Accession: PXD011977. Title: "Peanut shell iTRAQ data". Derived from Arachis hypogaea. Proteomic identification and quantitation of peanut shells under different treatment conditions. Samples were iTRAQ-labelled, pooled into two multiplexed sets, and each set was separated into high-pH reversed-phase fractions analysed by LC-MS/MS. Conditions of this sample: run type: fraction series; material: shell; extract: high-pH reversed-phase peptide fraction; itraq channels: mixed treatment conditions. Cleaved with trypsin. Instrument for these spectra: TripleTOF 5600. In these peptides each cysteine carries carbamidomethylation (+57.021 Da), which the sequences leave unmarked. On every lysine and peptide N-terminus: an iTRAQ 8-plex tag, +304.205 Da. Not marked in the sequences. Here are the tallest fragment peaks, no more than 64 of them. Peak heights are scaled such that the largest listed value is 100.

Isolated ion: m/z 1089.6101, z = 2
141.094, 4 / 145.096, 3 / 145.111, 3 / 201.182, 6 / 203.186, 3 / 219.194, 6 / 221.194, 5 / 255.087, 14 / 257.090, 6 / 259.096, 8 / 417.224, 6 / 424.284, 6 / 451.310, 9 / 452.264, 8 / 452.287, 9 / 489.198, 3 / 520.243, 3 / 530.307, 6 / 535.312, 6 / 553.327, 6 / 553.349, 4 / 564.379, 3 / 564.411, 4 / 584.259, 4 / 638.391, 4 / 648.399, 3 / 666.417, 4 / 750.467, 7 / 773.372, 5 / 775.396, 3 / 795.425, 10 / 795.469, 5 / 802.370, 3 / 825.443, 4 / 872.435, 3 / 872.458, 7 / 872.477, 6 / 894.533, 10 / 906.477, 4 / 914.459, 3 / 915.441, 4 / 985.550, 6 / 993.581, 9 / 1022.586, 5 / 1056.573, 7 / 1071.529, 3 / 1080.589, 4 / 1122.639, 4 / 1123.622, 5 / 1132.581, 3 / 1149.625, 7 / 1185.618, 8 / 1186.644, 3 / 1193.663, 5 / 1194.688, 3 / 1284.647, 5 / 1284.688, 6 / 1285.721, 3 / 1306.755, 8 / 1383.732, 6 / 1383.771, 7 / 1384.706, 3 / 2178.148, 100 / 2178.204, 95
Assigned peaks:
2178.204 → prec
894.533 → b5
452.287 → b1
993.581 → b6
1185.618 → y11
1306.755 → b9
1056.573 → y10
1383.771 → y13
872.458 → y8
553.327 → b2
1284.688 → y12
530.307 → y5
985.550 → y9
535.312 → b2-18
417.224 → y4
424.284 → a1
795.469 → b4
1193.663 → b8
666.417 → b3
1122.639 → b7
1080.589 → prec-18^2
648.399 → b3-18
Call: FTLEVVEAIVNEIGANR - 0.99
Formula: C90[13C]7H160N25[15N]O30; Calculated monoisotopic mass: 2177.1999 Da; Precursor mass error: +2.6 ppm; Explained intensity: 43%; Cleavages seen: 11 of 16; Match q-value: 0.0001; Species: Arachis hypogaea; Residues whose order the peaks leave open: V10-E12, G14-R17